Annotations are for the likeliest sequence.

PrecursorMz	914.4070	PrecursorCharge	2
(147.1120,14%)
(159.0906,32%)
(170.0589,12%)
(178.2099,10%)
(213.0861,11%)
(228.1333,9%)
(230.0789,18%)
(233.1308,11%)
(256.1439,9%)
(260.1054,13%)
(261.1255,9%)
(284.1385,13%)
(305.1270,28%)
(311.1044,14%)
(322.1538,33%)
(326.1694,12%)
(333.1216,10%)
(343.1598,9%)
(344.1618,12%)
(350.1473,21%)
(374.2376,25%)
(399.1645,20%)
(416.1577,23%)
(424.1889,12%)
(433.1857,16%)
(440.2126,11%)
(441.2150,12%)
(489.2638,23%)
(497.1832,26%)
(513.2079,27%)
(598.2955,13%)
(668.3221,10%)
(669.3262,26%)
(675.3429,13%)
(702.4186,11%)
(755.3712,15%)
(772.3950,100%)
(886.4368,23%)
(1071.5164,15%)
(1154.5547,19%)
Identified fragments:
y1 +K	147.1120
y3 +NL	374.2376
y4 +D	489.2638
y5 +W	675.3429
y6 +P	772.3950
y7 +N	886.4368
y9 +NA	1071.5164
b2 +WY	350.1473
b3 +M[+15.9949]	497.1832
y6-NH3	755.3712
y10-CH4SO	1154.5547
b3-CH4SO	433.1857
a2	322.1538
int NL	228.1333
int M[+15.9949]I-CO	233.1308
int PW-CO	256.1439
int M[+15.9949]I	261.1255
int PW	284.1385
int YM[+15.9949]	311.1044
int M[+15.9949]NA	333.1216
int DNL	343.1598
int PWD	399.1645
int YM[+15.9949]I	424.1889
int NPWD	513.2079
Imm-W	159.0906
Proposed peptides:
1. WYM[+15.9949]IM[+15.9949]NANPWDNLK | high, 99%
Modifications: oxidation on M3 and oxidation on M5
Molecular formula: C83H118N20O23S2
Theoretical neutral mass: 1826.8120 Da
Precursor error: -6.9 ppm
Matched intensity: 70%
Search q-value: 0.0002
Residues whose order the peaks leave open: W1-Y2, I4-M5, N6-A7, N12-L13

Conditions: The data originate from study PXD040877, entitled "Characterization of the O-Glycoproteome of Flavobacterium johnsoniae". The sample originates from Flavobacterium johnsoniae UW101. Sample details: strain: UW101; material: soluble fraction; extract: SDS-PAGE gel bands, trypsin digest. Proteolysis was carried out with trypsin. These spectra were measured on Orbitrap Fusion Lumos.